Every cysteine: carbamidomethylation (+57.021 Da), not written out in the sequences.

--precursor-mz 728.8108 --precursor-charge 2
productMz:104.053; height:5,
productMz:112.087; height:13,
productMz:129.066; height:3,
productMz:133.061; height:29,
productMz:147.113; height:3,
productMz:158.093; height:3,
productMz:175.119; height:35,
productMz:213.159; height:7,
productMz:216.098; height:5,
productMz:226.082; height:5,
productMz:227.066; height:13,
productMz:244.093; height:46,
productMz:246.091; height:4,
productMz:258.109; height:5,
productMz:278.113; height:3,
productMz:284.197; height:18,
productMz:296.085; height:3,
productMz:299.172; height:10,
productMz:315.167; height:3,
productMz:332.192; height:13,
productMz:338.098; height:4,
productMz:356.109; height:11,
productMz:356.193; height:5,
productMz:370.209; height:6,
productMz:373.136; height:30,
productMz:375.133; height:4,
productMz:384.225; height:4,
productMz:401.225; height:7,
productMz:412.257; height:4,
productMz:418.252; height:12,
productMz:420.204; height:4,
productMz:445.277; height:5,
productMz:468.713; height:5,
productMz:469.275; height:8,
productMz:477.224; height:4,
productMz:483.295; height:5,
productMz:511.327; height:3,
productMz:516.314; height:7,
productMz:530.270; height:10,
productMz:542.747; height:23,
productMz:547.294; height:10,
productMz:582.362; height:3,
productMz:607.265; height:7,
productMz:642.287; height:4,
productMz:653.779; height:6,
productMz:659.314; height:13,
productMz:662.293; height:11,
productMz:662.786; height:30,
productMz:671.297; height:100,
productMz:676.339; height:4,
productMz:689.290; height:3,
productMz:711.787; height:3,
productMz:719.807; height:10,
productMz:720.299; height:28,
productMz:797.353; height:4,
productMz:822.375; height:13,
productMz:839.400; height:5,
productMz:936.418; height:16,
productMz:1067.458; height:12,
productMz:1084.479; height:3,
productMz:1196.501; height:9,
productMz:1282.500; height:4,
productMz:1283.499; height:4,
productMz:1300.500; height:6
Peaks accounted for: 671.30: y10²⁺ | 244.09: b2 | 175.12: y1 | 662.79: y10-NH3²⁺ | 373.14: b3 | 720.30: p-NH3²⁺ | 542.75: y8²⁺ | 936.42: y7-NH3 | 822.38: y6-NH3 | 659.31: y5-NH3 | 227.07: b2-NH3 | 112.09: imm(R-NH3) | 1067.46: y8-NH3 | 418.25: y3 | 662.29: y10-H2O²⁺ | 356.11: b3-NH3 | 530.27: y4-NH3 | 547.29: y4 | 719.81: p-H2O²⁺ | 1196.50: y9-NH3 | 401.23: y3-NH3 | 607.27: y9²⁺ | 839.40: y6 | 226.08: b2-H2O | 468.71: y7-NH3²⁺ | 258.11: QE internal | 216.10: a2 | 104.05: imm(M) | 1283.50: b10+i | 1282.50: b10 | 676.34: y5 | 375.13: EMN internal | 420.20: y6²⁺ | 477.22: y7²⁺ | 246.09: MN internal | 1084.48: y8 | 158.09: y1-NH3 | 278.11: NY internal
Call: DQEMNYEESRR - almost certain
Error: +1.5 ppm; Share of listed intensity explained: 75%; Observed mass: 1455.607 Da; Residues the ladder does not order: S9-R10

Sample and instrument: Proteins were cut into peptides with trypsin. The method of fragmentation was HCD.